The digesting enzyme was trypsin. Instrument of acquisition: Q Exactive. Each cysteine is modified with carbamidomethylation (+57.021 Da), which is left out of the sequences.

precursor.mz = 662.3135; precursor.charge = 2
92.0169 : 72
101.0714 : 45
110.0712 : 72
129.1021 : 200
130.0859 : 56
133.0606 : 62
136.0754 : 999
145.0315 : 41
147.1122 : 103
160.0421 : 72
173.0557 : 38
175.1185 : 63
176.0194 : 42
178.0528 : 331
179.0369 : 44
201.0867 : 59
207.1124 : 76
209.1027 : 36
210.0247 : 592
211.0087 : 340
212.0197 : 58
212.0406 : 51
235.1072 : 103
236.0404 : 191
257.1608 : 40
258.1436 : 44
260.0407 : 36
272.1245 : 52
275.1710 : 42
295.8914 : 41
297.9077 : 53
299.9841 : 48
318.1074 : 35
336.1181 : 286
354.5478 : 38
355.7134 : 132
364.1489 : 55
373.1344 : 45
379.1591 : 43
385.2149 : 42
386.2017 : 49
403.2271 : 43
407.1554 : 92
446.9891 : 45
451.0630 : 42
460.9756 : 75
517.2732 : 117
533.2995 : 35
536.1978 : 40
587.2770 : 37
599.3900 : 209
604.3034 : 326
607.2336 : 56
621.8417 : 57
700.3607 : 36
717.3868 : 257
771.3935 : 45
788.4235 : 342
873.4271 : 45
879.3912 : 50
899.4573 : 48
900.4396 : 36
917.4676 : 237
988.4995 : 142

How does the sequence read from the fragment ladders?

For the precursor at m/z 662.3135 in charge state 2+, the neutral mass is 1322.612 Da.

y-ion series, C-terminus onward, starting at 19.018 (water plus a proton):
y1 147.1122: +128.0944 = K
y2 275.1710: +128.0588 = Q
y3 403.2271: +128.0561 = Q
y4 517.2732: +114.0461 = N
y5 604.3034: +87.0302 = S
y6 717.3868: +113.0834 = L/I
y7 788.4235: +71.0367 = A
y8 917.4676: +129.0441 = E
y9 988.4995: +71.0319 = A
Intact peptide (MH+) less the final y ion: 335.12 = an unread stretch

b ladder, starting at 1.007 for a proton, read from the N-terminus:
b2 173.0557: +172.0484 = maybe D + G; order not shown
b3 336.1181: +163.0624 = Y
b4 407.1554: +71.0373 = A
b5 536.1978: +129.0424 = E
b6 607.2336: +71.0358 = A

Combined: <172.0484>YAEALSNQQK. These steps give only the mass of each gap. Mass does not tell L from I, so L stands for either.

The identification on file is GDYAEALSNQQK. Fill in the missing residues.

GD weighs 172.048, for the gap of 172.0484.
Calculated mass 1322.610 Da; observed 1322.612 Da.

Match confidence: 99%
Interpreted peaks:
| m/z | ion |
|---|---|
| 147.1122 | y1 |
| 275.1710 | y2 |
| 403.2271 | y3 |
| 517.2732 | y4 |
| 604.3034 | y5 |
| 717.3868 | y6 |
| 788.4235 | y7 |
| 917.4676 | y8 |
| 988.4995 | y9 |
| 173.0557 | b2 |
| 336.1181 | b3 |
| 407.1554 | b4 |
| 536.1978 | b5 |
| 607.2336 | b6 |
| 129.1021 | y1-18 |
| 130.0859 | y1-17 |
| 257.1608 | y2-18 |
| 258.1436 | y2-17 |
| 386.2017 | y3-17 |
| 587.2770 | y5-17 |
| 700.3607 | y6-17 |
| 771.3935 | y7-17 |
| 899.4573 | y8-18 |
| 900.4396 | y8-17 |
| 318.1074 | b3-18 |
| 379.1591 | a4 |
| 201.0867 | int AE |
| 207.1124 | int YA-28 |
| 235.1072 | int YA |
| 272.1245 | int AEA |
| 364.1489 | int YAE |
| 101.0714 | imm Q |
| 136.0754 | imm Y |